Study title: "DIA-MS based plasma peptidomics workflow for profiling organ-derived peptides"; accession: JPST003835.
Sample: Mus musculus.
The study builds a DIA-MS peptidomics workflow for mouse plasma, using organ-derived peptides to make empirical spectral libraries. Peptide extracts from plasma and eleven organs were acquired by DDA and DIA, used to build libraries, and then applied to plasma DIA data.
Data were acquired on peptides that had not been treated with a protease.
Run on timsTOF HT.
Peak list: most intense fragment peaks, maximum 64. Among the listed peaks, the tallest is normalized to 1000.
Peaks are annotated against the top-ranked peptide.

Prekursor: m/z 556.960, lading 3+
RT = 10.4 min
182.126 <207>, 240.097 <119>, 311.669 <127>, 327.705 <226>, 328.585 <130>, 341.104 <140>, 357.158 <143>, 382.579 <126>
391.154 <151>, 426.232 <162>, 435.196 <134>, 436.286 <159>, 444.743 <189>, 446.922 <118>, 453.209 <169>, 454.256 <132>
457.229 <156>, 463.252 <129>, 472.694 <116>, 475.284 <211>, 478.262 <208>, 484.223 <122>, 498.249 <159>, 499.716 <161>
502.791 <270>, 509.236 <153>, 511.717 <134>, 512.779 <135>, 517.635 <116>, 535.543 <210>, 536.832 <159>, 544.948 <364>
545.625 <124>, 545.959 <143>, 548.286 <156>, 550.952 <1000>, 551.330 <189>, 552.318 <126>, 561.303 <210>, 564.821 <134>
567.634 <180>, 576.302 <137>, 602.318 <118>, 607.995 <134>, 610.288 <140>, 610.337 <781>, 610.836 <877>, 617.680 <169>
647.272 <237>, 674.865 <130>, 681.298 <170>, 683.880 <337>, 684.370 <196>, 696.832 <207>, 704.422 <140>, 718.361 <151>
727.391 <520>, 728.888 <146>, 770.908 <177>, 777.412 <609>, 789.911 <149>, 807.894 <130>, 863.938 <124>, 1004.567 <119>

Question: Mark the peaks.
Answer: y4 = 475.284; y7 = 777.412; y9 = 1004.567; y9²⁺ = 502.791; y11²⁺ = 610.337; y12²⁺ = 683.880; y13²⁺ = 727.391; y14²⁺ = 770.908; y8-NH3²⁺ = 444.743; y12-H2O²⁺ = 674.865; b6-H2O = 647.272; b13-NH3²⁺ = 696.832; p-H2O³⁺ = 550.952; y11²⁺ isotope = 610.836

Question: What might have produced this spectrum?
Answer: QSSFSQVKSQSSQLK (0.99)